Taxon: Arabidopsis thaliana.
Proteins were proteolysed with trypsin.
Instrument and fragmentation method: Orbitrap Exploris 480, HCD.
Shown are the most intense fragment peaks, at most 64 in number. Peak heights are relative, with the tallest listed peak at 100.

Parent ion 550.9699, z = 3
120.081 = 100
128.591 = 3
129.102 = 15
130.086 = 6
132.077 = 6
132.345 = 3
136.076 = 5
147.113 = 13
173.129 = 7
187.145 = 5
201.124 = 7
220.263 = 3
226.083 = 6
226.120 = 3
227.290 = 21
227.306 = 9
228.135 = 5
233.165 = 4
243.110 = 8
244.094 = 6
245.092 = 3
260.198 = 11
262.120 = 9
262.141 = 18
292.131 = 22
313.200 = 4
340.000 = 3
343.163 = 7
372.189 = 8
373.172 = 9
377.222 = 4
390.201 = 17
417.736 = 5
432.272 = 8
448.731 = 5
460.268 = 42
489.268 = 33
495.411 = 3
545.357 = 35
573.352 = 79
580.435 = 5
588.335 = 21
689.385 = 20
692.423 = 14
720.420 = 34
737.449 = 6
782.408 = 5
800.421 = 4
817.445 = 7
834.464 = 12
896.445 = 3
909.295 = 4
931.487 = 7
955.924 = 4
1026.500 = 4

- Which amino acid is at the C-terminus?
  Lysine [K].

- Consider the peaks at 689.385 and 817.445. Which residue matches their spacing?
  The separation is 128.060, consistent with glutamine (Q) at residue mass 128.059.

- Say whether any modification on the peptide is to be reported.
  Negative.

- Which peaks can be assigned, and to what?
  m/z 147.113: y1 +K
m/z 262.141: y2 +D
m/z 390.201: y3 +Q
m/z 489.268: y4 +V
m/z 588.335: y5 +V
m/z 689.385: y6 +T
m/z 817.445: y7 +Q
m/z 931.487: y8 +N
m/z 128.591: b2(2+) +RV
m/z 313.200: b3 +G
m/z 460.268: b4 +F
m/z 573.352: b5 +I
m/z 720.420: b6 +F
m/z 834.464: b7 +N
m/z 417.736: b7(2+)
m/z 129.102: y1-H2O
m/z 130.086: y1-NH3
m/z 372.189: y3-H2O
m/z 373.172: y3-NH3
m/z 800.421: y7-NH3
m/z 120.081: b2-NH3(2+)
m/z 432.272: a4
m/z 545.357: a5
m/z 692.423: a6
m/z 173.129: int. TV-CO
m/z 201.124: int. TV
m/z 228.135: int. VQ
m/z 243.110: int. NQ
m/z 244.094: int. QD
m/z 262.120: int. FN
m/z 343.163: int. VQD

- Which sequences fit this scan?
  RVGFIFNQTVVQDK [very high]

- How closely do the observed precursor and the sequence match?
  The mass error is -0.6 ppm, as the calculated m/z is 550.9703.